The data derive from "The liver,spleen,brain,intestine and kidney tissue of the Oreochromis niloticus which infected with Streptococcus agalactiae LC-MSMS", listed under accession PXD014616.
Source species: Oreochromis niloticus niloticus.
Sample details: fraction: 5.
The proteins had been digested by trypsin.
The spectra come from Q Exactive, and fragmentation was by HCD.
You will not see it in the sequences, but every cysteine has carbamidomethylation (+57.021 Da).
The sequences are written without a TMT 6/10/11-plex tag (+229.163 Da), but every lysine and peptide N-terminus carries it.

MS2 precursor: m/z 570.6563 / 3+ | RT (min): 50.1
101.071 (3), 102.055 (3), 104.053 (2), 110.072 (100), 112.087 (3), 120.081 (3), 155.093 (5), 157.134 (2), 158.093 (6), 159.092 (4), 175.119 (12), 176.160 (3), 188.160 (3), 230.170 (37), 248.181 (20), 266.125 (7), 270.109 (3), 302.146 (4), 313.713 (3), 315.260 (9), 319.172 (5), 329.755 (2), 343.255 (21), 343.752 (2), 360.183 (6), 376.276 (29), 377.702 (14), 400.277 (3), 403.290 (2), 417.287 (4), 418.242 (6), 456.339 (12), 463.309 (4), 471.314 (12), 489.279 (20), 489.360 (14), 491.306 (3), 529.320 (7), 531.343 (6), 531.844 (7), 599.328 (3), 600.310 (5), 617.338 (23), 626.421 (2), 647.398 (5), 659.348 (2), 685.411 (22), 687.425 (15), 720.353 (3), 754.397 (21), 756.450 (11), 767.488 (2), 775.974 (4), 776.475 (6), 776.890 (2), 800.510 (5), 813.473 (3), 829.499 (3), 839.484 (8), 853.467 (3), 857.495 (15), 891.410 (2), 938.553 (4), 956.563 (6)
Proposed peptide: LGAVDATVHQAVSGR (confident, 99%)
Mods: only the fixed ones
Calculated mass: 1708.9423 Da
Precursor error: +2.8 ppm
Cleavages seen: 12 of 14
Precursor neutral mass: 1708.947 Da
Residues the ladder does not order: V4-D5, S13-G14
Peaks accounted for: 175.12 = y1; 319.17 = y3; 418.24 = y4; 489.28 = y5; 617.34 = y6; 754.40 = y7; 377.70 = y7++; 853.47 = y8; 343.26 = b1; 400.28 = b2; 471.31 = b3; 685.41 = b5; 756.45 = b6; 857.50 = b7; 956.56 = b8; 158.09 = y1-NH3; 302.15 = y3-NH3; 599.33 = y6-H2O; 600.31 = y6-NH3; 839.48 = b7-H2O; 938.55 = b8-H2O; 315.26 = a1; 829.50 = a7; 266.13 = internal HQ; 101.07 = Imm-Q; 110.07 = Imm-H; 112.09 = Imm-R-NH3; 230.17 = cleaved tag